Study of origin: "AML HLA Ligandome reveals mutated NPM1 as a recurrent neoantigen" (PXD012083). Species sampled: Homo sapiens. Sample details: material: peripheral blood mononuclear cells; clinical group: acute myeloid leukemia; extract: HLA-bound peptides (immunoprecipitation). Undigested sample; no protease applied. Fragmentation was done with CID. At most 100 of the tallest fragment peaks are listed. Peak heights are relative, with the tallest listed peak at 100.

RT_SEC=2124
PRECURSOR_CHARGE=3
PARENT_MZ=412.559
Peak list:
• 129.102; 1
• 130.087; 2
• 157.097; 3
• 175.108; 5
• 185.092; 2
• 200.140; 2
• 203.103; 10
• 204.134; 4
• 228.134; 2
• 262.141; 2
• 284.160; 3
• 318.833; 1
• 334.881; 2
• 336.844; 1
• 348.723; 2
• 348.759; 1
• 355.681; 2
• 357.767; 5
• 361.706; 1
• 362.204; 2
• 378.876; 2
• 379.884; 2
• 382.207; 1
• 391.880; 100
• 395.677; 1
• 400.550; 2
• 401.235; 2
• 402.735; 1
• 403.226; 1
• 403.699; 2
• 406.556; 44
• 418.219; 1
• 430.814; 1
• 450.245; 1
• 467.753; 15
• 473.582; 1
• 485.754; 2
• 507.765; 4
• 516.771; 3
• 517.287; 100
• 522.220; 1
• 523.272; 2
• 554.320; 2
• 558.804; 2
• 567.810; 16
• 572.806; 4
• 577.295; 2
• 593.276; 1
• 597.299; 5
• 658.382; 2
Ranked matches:
#1 TTVVNPKYEGK	confident, 99%
Bonds covered: 5 of 10; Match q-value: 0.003; From protein: Integrin beta-1 (ITGB1, P05556); Residues: 788-798; Protein's organism: Homo sapiens; Measured neutral mass: 1234.655 Da
Fragment assignments: 517.287 [y9^2]; 406.556 [precursor-H2O^3]; 567.810 [y10^2]; 467.753 [y8^2]; 203.103 [b2]; 175.108 [a2]; 204.134 [y2]; 507.765 [b9-H2O^2]; 284.160 [b3-H2O]; 516.771 [b9^2]; 362.204 [b7-NH3^2]; 401.235 [b4]; 378.876 [y10^3]; 130.087 [y1-NH3]; 558.804 [y10-H2O^2]; 185.092 [b2-H2O]; 129.102 [y1-H2O]; 418.219 [y7^2]